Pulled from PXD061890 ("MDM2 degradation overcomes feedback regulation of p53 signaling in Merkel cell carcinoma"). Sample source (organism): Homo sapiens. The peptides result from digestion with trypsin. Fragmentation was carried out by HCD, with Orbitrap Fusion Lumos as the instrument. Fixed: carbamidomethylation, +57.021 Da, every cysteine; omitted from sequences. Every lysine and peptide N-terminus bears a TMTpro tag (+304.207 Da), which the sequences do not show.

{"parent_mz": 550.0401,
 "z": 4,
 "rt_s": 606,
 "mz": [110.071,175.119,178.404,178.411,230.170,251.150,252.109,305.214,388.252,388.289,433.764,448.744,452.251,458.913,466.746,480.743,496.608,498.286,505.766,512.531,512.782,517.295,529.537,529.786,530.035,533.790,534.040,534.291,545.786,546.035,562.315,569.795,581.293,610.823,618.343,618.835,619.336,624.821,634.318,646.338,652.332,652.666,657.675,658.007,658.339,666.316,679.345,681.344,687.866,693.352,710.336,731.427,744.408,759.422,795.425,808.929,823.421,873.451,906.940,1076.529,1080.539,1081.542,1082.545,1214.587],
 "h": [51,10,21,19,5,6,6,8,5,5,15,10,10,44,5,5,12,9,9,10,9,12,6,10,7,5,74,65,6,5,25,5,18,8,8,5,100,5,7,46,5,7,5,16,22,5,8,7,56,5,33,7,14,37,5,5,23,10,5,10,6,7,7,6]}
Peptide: M(+15.99)EELHNQEMQKR [firm, 99%]
Mods: oxidation on M1; Chemical formula: C79[13C]14H155N23[15N]4O29S2; Calculated monoisotopic mass: 2196.1277 Da; Matched intensity: 72%; Backbone bonds with an ion: 9 of 11; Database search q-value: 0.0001; Source protein: Splicing factor, proline- and glutamine-rich (SFPQ, P23246); Organism: Homo sapiens; Measured neutral mass: 2196.131 Da
Annotation: imm H at 110.071 | y1 at 175.119 | int(LH) at 251.150 | int(HN) at 252.109 | cleaved tag at 305.214 | y4^2+ at 433.764 | b1 at 452.251 | y8^3+ at 458.913 | b5^2+ at 480.743 | y9^3+ at 496.608 | y5^2+ at 498.286 | b2-CH4SO at 517.295 | precursor-CH4SO^4+ at 534.040 | precursor-CH4SO^4+ 13C at 534.291 | precursor-NH3^4+ at 545.786 | precursor-NH3^4+ 13C at 546.035 | y6^2+ at 562.315 | b2 at 581.293 | y7-NH3^2+ at 610.823 | y7^2+ at 619.336 | b3-CH4SO at 646.338 | b8^2+ at 666.316 | y8^2+ at 687.866 | b3 at 710.336 | y9^2+ at 744.408 | b4-CH4SO at 759.422 | a4 at 795.425 | y10^2+ at 808.929 | b4 at 823.421 | y11^2+ at 873.451